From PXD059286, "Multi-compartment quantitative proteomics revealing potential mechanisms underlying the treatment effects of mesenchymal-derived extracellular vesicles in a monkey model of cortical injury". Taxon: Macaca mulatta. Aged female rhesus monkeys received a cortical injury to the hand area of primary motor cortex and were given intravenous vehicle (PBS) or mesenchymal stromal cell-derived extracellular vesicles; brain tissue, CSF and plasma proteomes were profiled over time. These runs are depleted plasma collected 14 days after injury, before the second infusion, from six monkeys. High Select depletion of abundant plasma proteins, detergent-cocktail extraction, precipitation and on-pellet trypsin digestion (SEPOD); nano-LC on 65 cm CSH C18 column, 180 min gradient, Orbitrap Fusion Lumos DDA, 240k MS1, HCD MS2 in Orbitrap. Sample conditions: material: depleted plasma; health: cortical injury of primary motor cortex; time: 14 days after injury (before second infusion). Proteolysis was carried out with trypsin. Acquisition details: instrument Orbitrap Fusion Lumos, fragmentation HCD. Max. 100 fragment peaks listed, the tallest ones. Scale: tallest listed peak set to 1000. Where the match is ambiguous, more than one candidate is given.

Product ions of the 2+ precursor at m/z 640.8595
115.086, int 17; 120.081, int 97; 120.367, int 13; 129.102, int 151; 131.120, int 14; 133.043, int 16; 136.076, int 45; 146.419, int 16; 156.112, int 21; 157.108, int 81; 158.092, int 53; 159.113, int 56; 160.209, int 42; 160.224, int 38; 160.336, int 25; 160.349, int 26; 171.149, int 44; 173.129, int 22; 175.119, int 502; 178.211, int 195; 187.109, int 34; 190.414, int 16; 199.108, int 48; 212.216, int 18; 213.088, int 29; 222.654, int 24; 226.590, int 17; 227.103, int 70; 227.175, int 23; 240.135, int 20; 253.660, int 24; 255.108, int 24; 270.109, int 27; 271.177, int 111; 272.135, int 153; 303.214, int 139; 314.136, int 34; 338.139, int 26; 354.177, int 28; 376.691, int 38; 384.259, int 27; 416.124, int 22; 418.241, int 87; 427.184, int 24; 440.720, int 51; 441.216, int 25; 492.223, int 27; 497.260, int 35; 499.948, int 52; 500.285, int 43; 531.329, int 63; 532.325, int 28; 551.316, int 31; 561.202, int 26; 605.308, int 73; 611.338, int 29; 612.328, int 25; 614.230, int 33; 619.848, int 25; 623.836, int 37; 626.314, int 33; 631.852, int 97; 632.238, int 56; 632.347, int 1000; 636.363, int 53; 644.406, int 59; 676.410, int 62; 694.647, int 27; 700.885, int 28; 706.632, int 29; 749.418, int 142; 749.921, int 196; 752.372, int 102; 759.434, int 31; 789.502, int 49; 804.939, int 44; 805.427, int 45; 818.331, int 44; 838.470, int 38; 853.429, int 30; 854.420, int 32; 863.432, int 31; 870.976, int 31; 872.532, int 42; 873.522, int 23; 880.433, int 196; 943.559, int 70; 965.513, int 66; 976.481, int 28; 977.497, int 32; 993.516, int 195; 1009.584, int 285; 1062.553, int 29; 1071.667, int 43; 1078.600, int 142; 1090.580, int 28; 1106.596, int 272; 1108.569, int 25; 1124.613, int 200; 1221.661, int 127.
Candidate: RDGYLFQLLR
How sure: confident
Theoretical neutral mass: 1279.7037 Da | Precursor error: +0.6 ppm | Cleavages seen: 8 of 9 | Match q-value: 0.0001 | Precursor neutral mass: 1279.704 Da | Stretches of unproven order: G3-Y4
Peak labels:
ion	m/z
imm(F)	120.081
imm(Y)	136.076
y1-18	157.108
y1-17	158.092
y1	175.119
int LL	227.175
b2-17	255.108
y2-17	271.177
b2	272.135
b6^2	376.691
y3-17	384.259
b7^2	440.720
b4	492.223
b8^2	497.260
b5	605.308
p-18^2	631.852
p-17^2	632.347
y5	676.410
b6	752.372
y6	789.502
b7	880.433
b8-17	976.481
b8	993.516
y8	1009.584
a9	1078.600
b9	1106.596
y9	1124.613